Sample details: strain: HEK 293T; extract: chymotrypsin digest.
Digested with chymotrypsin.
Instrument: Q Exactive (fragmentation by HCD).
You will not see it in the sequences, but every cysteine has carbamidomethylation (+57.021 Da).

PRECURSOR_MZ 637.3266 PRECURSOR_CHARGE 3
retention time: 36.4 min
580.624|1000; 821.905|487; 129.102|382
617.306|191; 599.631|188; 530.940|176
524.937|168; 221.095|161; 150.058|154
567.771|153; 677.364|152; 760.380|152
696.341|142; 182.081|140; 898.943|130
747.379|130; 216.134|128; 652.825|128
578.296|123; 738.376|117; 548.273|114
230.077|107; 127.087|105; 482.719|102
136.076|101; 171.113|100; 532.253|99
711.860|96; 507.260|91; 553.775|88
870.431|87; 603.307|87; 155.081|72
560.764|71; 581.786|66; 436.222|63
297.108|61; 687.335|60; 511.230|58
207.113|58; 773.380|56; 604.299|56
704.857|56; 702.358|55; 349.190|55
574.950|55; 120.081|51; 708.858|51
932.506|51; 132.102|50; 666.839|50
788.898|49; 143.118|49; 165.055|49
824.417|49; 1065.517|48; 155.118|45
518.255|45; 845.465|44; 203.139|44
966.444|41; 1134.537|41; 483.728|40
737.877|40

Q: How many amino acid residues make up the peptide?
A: It contains 18 residues.

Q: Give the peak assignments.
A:
y1: 150.058
y2: 221.095
y3: 349.190
y4: 436.222
y5: 507.260
y6: 578.296
y7: 677.364
y13 2+: 708.858
y14 2+: 773.380
y15 2+: 821.905
y15 3+: 548.273
y16 2+: 870.431
y16 3+: 580.624
y17 2+: 898.943
y17 3+: 599.631
b2: 171.113
b10: 1134.537
b10 2+: 567.771
b11 2+: 617.306
b12 2+: 666.839
b13 2+: 702.358
b14 2+: 737.877
a2: 143.118

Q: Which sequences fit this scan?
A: LGPPESMREHVVAASKAM
Match probability: 0.99